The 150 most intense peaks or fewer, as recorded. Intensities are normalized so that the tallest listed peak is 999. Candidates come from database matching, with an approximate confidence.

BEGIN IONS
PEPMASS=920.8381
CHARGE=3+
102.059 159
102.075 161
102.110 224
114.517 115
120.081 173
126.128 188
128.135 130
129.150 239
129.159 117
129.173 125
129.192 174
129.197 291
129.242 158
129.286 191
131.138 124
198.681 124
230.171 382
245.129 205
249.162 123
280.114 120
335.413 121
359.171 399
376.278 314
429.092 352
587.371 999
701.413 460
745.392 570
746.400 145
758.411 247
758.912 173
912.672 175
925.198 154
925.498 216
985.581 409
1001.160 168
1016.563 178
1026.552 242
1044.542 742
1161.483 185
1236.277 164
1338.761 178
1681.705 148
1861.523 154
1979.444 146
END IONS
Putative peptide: [TMT6plex]-IEGSEPTTPFNLFIGNLNPNK[TMT6plex], 0.90
Mods: a TMT 6/10/11-plex tag on the N-terminus and a TMT 6/10/11-plex tag on K21; Theoretical neutral mass: 2759.4900 Da; Precursor mass error: +0.9 ppm; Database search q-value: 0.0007; Source protein: Nucleolin (Ncl, P13383); Species: Rattus norvegicus; Observed mass: 2759.492 Da; Stretches of unproven order: I1-E5, P6-T8, P9-L17, P19-N20
Interpreted peaks: 120.081 (immonium F), 126.128 (reporter), 128.135 (reporter), 131.138 (reporter), 230.171 (intact tag), 245.129 (int(PF)), 359.171 (int(PFN)), 376.278 (y1), 587.371 (y3), 701.413 (y4), 745.392 (b5), 746.400 (b5 isotope), 1044.542 (b8)

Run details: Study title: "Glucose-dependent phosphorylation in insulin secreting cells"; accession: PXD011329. Sample species: Rattus norvegicus. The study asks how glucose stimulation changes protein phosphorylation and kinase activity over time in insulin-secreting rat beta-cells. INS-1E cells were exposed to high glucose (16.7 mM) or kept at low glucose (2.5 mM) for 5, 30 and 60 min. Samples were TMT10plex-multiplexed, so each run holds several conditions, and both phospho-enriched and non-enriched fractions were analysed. Recorded for this sample: strain: INS-1E; material: cell lysate; medium: Krebs-Ringer bicarbonate HEPES buffer; multiplexed conditions: high glucose 16.7 mM and low glucose 2.5 mM at 5, 30 and 60 min. Enzyme: trypsin. The instrument used was LTQ Orbitrap Elite.